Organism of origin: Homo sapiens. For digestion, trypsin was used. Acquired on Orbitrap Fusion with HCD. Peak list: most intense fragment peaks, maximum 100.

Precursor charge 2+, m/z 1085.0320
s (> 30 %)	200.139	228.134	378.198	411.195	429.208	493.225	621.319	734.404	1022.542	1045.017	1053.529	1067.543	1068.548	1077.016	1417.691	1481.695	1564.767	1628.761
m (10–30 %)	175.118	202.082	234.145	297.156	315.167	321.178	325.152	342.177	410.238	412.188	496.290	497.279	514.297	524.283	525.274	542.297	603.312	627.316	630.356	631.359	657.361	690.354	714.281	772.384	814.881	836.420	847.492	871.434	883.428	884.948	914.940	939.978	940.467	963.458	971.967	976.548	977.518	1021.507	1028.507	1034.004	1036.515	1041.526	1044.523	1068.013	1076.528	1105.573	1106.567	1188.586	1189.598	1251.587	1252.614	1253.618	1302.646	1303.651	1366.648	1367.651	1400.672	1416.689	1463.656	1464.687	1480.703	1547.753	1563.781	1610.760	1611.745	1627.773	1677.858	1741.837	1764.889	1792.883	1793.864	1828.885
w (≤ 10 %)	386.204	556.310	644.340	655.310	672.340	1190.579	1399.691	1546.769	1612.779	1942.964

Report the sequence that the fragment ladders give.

The 2+ precursor at m/z 1085.0320 corresponds to a neutral mass of 2168.049 Da.

With water plus a proton (19.018) as the starting point, the y ladder from the C-terminus reads:
y2 234.145: +215.127 = a gap that fits K + S (order open)
y3 321.178: +87.033 = S
y4 378.198: +57.020 = G
y5 493.225: +115.027 = D
y6 621.319: +128.094 = K
y7 734.404: +113.085 = L/I
y8 847.492: +113.088 = L/I
y9 976.548: +129.056 = E
y10 1105.573: +129.025 = E
y11 1252.614: +147.041 = M(+15.99)
y12 1366.648: +114.034 = N
y13 1480.703: +114.055 = N
y14 1627.773: +147.070 = F
MH+ minus the last y ion: 541.28 = an unassigned stretch

b ladder as read from the N-terminus, with a proton (1.007) as the base:
b2 228.134: +227.127 = a gap that fits A + R, or L/I + N, or Q + V (order open)
b3 342.177: +114.043 = N
b4 429.208: +87.031 = S
b5 542.297: +113.089 = L/I

Result: <gap 227.127>NSLFNNM[+15.9949]EELLKDGS<gap 215.127>, incomplete where a mass is shown. Each L may be isoleucine.

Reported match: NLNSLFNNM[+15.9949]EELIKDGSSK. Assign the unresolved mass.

227.127 = NL (calculated 227.127)
215.127 = SK (calculated 215.127)
Calculated mass 2168.042 Da; observed 2168.049 Da.

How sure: 99%
Marked peaks:
* 200.139 = a2
* 228.134 = b2
* 234.145 = y2
* 297.156 = internal-LNS-H2O
* 315.167 = internal-LNS
* 321.178 = y3
* 325.152 = b3-NH3
* 342.177 = b3
* 378.198 = y4
* 411.195 = b4-H2O
* 412.188 = b4-NH3
* 429.208 = b4
* 493.225 = y5
* 514.297 = a5
* 524.283 = b5-H2O
* 525.274 = b5-NH3
* 542.297 = b5
* 603.312 = y6-H2O
* 621.319 = y6
* 672.340 = b6-NH3
* 734.404 = y7
* 847.492 = y8
* 976.548 = y9
* 1076.528 = prec-NH3^2
* 1105.573 = y10
* 1252.614 = y11
* 1253.618 = y11 iso1
* 1302.646 = y12-CH4SO
* 1303.651 = y12-CH4SO iso1
* 1366.648 = y12
* 1367.651 = y12 iso1
* 1416.689 = y13-CH4SO
* 1463.656 = y13-NH3
* 1480.703 = y13
* 1610.760 = y14-NH3
* 1627.773 = y14